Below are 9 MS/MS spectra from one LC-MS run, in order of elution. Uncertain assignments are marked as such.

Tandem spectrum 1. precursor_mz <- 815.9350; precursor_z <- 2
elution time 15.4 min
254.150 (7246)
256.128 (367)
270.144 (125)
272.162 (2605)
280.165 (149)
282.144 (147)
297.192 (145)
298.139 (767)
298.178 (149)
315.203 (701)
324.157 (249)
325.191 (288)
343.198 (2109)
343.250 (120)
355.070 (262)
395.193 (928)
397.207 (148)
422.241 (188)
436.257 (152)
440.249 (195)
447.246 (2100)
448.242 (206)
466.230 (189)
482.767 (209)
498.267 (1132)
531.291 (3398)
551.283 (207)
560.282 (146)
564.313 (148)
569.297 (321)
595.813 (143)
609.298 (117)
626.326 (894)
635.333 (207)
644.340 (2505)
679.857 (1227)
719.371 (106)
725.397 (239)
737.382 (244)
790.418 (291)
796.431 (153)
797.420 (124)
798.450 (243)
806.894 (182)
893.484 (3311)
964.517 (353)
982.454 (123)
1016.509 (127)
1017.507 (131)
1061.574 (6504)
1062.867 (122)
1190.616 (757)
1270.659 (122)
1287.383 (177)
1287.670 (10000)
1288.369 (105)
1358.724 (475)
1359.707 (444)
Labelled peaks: 498.267 y4, 626.326 y5, 725.397 y6, 796.431 y7, 893.484 y8, 447.246 y8++, 964.517 y9, 482.767 y9++, 1061.574 y10, 531.291 y10++, 1190.616 y11, 595.813 y11++, 1287.670 y12, 644.340 y12++, 679.857 y13++, 272.162 b3, 343.198 b4, 440.249 b5, 569.297 b6, 737.382 b8, 609.298 y5-NH3, 635.333 y12-H2O++, 254.150 b3-H2O, 325.191 b4-H2O, 422.241 b5-H2O, 551.283 b6-H2O, 719.371 b8-H2O, 315.203 a4, 298.139 internal APE, 324.157 internal PEP, 395.193 internal APEP, 397.207 internal VAPE, 436.257 internal PAPAV, 564.313 internal PAPAVQ
First choice: ATVAPEPAPAVQPEPR as its M+1 isotope, 90%
PTMs: none | Bond coverage: 10 of 15 | Order taken from the database: A1-V3, P13-R16

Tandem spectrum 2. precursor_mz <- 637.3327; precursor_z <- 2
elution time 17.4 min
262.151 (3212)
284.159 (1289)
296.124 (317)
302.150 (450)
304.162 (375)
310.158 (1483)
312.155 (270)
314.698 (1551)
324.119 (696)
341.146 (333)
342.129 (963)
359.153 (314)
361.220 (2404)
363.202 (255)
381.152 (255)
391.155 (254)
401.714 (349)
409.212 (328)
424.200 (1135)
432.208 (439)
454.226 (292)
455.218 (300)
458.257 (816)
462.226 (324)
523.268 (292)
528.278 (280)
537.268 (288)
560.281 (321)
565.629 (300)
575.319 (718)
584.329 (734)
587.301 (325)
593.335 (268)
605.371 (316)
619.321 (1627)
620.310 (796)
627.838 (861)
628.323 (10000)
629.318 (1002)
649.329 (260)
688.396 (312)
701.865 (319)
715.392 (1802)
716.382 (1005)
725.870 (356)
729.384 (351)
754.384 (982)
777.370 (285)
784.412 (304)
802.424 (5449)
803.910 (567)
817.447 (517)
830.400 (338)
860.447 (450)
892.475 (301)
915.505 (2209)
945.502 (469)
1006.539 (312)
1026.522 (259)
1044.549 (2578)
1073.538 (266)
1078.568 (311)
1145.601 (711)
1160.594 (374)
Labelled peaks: 262.151 y2, 361.220 y3, 715.392 y4, 802.424 y5, 401.714 y5++, 915.505 y6, 458.257 y6++, 1044.549 y7, 1145.601 y8, 359.153 b3, 784.412 y5-H2O, 341.146 b3-H2O, 342.129 b3-NH3, 454.226 b4-H2O, 455.218 b4-NH3, 628.323 prec-H2O++
First choice: QTELSK[Biotin]VSR, 90%
PTMs: biotinylation on K6 | Bond coverage: 7 of 8 | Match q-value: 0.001 | Order taken from the database: S8-R9

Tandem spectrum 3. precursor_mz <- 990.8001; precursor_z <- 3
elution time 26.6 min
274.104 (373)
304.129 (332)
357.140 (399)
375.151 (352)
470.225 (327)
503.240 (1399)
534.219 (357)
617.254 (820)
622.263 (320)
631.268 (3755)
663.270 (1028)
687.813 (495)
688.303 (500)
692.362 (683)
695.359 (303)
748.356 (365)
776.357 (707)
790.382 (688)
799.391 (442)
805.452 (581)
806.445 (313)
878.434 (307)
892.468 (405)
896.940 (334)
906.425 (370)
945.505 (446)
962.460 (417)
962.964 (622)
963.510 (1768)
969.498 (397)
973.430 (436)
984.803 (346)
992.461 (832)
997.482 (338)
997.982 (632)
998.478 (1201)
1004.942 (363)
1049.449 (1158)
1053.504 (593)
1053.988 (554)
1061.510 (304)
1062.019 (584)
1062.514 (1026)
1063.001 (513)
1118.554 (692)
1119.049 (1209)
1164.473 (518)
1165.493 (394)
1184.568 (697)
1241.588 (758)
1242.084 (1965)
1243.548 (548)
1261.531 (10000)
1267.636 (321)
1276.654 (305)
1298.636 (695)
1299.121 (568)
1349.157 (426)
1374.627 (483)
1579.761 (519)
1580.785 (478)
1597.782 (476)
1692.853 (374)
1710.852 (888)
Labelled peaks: 503.240 y4, 663.270 y5, 776.357 y6, 1049.449 y9, 1164.473 y10, 1261.531 y11, 631.268 y11++, 1374.627 y12, 687.813 y12++, 692.362 b6, 805.452 b7, 892.468 b8, 622.263 y11-H2O++, 274.104 internal ESG, 357.140 internal PDGS, 534.219 internal PESGY
First choice: SKIYAELSPPESGYAIPDGSELC[Carbamidomethyl]PAC[Carbamidomethyl]R as its M+3 isotope, 90%
PTMs: carbamidomethylation on C23 and carbamidomethylation on C26 | Bond coverage: 10 of 26 | Order taken from the database: S1-E6, P9-A15, G19-E21, P24-R27

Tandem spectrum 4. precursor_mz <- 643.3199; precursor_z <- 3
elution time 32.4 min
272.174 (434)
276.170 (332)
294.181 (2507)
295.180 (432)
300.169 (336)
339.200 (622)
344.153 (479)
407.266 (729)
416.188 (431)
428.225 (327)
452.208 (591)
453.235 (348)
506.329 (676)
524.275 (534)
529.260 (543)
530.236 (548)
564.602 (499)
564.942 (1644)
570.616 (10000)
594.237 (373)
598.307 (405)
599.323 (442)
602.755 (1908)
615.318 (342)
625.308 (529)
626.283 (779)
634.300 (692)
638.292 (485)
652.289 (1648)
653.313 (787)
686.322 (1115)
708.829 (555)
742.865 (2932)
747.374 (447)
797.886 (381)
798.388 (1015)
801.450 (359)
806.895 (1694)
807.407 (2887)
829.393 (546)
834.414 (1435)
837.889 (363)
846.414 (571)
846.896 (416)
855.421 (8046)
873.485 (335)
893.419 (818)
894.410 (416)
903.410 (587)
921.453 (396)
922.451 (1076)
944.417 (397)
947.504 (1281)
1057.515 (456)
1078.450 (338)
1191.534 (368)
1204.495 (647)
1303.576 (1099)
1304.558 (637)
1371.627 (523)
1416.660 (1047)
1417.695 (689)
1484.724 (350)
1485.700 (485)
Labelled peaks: 294.181 y2, 407.266 y3, 506.329 y4, 1057.515 y9, 529.260 y9++, 1371.627 y12, 686.322 y12++, 1484.724 y13, 742.865 y13++, 806.895 y14++, 855.421 y15++, 570.616 y15+++, 276.170 y2-H2O, 797.886 y14-H2O++, 798.388 y14-NH3++, 846.414 y15-H2O++, 846.896 y15-NH3++, 339.200 internal PQI
First choice: AFPQINAEIDGEDVIFK and a sodium ion in place of a proton (+21.982 Da), position not fixed by the fragments, 90%

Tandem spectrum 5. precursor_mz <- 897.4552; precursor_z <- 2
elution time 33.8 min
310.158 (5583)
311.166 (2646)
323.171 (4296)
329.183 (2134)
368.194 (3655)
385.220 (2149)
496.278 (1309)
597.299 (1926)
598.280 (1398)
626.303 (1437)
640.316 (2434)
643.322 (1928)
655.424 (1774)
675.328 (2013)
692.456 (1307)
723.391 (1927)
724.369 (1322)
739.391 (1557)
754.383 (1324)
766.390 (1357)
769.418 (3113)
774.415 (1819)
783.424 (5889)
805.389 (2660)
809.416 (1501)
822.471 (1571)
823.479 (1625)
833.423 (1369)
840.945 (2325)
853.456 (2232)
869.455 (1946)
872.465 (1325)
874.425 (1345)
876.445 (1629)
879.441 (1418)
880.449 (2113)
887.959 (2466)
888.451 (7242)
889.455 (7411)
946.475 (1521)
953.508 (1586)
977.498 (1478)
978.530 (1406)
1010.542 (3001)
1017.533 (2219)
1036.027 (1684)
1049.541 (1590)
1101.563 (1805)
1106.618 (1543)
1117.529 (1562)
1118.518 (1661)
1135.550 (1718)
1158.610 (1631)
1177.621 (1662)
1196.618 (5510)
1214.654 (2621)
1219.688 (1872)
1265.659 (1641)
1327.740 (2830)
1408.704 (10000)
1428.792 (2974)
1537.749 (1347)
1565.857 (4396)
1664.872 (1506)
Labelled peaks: 640.316 y5, 739.391 y6, 953.508 y8, 1010.542 y9, 1196.618 y10, 1408.704 y12, 385.220 b4, 597.299 b6, 368.194 b4-NH3, 887.959 prec-H2O++, 888.451 prec-NH3++
First choice: KGAQPDWGTLVFNFGR as its M+1 isotope, 75%

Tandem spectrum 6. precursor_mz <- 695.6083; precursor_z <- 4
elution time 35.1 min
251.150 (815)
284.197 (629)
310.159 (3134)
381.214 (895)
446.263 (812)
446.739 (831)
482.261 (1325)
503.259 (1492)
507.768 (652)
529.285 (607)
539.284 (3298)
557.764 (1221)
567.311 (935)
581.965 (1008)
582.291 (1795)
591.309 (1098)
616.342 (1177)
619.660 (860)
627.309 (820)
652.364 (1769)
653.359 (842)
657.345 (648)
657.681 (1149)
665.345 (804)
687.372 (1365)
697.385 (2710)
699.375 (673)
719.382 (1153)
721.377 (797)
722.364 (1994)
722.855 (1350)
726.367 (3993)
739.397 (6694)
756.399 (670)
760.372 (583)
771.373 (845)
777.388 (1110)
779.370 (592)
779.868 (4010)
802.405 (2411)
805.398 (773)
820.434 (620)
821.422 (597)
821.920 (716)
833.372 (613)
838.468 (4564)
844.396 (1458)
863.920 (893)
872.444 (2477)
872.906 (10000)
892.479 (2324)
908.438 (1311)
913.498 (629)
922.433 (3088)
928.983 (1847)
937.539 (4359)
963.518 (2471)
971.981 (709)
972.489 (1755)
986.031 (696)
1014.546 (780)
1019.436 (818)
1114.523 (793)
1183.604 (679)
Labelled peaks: 381.214 y3, 482.261 y4, 539.284 y5, 652.364 y6, 739.397 y7, 838.468 y8, 937.539 y9, 627.309 b5, 721.377 b13++
First choice: FRGEHLPSLAAFDDEGVVVSLGTFSK as its M+1 isotope, 90%
PTMs: none | Bond coverage: 9 of 25 | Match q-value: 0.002 | Order taken from the database: F1-H5, L6-D13, D14-V17, F24-K26

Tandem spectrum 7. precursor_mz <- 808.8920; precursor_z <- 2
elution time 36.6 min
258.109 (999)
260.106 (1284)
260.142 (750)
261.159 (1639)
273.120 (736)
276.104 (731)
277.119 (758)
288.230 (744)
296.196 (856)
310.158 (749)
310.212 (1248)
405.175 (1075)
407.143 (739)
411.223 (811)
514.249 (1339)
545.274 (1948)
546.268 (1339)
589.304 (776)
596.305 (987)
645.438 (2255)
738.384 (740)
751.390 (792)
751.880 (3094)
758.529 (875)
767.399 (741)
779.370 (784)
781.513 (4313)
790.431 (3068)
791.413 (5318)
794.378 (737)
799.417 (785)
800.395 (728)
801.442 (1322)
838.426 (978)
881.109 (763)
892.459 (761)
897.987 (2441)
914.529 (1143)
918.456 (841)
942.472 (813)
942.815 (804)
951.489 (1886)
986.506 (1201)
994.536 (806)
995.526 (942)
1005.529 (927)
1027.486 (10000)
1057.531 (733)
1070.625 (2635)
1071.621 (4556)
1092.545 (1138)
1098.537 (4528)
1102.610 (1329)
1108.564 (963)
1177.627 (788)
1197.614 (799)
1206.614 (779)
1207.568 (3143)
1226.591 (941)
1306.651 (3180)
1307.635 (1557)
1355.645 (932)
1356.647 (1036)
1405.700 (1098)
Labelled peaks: 1027.486 y8, 514.249 y8++, 1098.537 y9, 1226.591 y10, 1355.645 y11, 261.159 b2, 589.304 b5, 1356.647 y11 iso1
First choice: LFEQAPGFMC[Carbamidomethyl]FLR as its M+1 isotope, 70%

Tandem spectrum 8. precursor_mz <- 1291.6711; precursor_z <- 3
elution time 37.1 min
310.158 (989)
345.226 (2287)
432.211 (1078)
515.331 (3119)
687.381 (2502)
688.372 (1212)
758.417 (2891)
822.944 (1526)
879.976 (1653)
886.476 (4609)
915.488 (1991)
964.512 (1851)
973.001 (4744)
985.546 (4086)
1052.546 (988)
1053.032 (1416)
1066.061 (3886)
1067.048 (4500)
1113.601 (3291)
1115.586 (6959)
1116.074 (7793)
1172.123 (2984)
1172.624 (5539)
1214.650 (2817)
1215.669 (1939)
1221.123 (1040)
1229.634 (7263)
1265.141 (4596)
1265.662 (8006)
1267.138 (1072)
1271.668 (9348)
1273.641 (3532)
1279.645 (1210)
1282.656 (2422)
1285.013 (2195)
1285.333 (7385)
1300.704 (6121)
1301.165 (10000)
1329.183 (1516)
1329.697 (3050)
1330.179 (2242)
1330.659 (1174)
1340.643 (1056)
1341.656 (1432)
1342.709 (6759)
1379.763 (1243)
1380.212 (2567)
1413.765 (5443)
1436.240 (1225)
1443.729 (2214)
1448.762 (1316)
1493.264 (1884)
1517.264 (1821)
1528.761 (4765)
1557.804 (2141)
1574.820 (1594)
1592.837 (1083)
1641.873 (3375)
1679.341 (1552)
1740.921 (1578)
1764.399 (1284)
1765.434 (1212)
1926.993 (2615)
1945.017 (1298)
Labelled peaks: 345.226 y3, 515.331 y5, 687.381 y7, 758.417 y8, 886.476 y9, 985.546 y10, 1113.601 y11, 1214.650 y12, 1271.668 y13, 1342.709 y14, 1413.765 y15, 1528.761 y16, 1641.873 y17, 1740.921 y18, 1926.993 y19, 1517.264 y29++, 822.944 b13++, 879.976 b14++, 915.488 b15++, 1945.017 b16, 973.001 b16++, 1066.061 b17++, 1115.586 b18++, 1172.123 b19++, 1229.634 b20++, 1265.141 b21++, 1329.183 b23++, 1443.729 b25++, 1493.264 b26++, 1592.837 b28++, 1172.624 b9-NH3, 1221.123 b20-NH3++, 1285.013 prec-H2O+++, 1285.333 prec-NH3+++
First choice: K[Biotin]GVTLLHVDREVANADWVLDAAGTQVQAGDAVVAR as its M+2 isotope, 90%
PTMs: biotinylation on K1 | Bond coverage: 19 of 34 | Order taken from the database: K1-L6, H7-A13, G29-D30, A31-V32, V33-R35

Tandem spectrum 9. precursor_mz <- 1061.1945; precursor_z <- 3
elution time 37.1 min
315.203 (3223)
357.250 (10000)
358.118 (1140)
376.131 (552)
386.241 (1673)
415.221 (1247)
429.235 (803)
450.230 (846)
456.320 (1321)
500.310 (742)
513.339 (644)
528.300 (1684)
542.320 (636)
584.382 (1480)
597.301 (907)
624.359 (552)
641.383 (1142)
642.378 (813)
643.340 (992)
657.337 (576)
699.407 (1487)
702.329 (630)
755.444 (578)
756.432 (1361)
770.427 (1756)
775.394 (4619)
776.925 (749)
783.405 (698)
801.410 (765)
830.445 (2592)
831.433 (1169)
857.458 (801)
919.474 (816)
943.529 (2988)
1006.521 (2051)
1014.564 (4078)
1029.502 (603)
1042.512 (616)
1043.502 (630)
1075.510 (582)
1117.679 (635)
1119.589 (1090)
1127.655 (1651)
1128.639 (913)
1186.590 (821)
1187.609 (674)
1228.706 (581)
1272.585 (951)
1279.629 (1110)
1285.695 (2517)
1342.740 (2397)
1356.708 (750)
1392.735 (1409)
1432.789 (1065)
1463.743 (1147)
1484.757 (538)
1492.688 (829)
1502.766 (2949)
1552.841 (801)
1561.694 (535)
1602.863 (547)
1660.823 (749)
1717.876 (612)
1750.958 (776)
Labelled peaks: 357.250 y3, 456.320 y4, 513.339 y5, 584.382 y6, 699.407 y7, 830.445 y8, 943.529 y9, 1014.564 y10, 1127.655 y11, 1228.706 y12, 1285.695 y13, 1342.740 y14, 1502.766 y15, 801.410 y16++, 415.221 b4, 528.300 b5, 641.383 b6, 770.427 b7, 857.458 b8, 1029.502 b10, 1492.688 b15, 1484.757 y15-H2O, 1272.585 b13-H2O, 1561.694 b16-H2O, 500.310 a5, 376.131 internal C[Carbamidomethyl]GGT, 429.235 internal SDIL
First choice: LVSDILESN[Deamidated]GSSSMASVC[Carbamidomethyl]GGTLALMDAGVPLK as its M+1 isotope, 75%; or LVSDILESNGSSSMASVC[Carbamidomethyl]GGTLALMDAGVPLK as its M+2 isotope, 15%
The extra dalton could be deamidation or an isotope peak.

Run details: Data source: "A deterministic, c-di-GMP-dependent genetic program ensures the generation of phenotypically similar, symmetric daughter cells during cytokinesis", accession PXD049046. organism=Myxococcus xanthus. Sample conditions: material: cells; treatment: biotin 100 µM and cephalexin 35 µg/ml; time: 4 h; medium: 1% CTT liquid medium; extract: streptavidin enrichment of biotinylated proteins, on-bead tryptic digest. Enzyme used for proteolysis: trypsin. How were the spectra acquired? On Orbitrap Exploris 480, using HCD.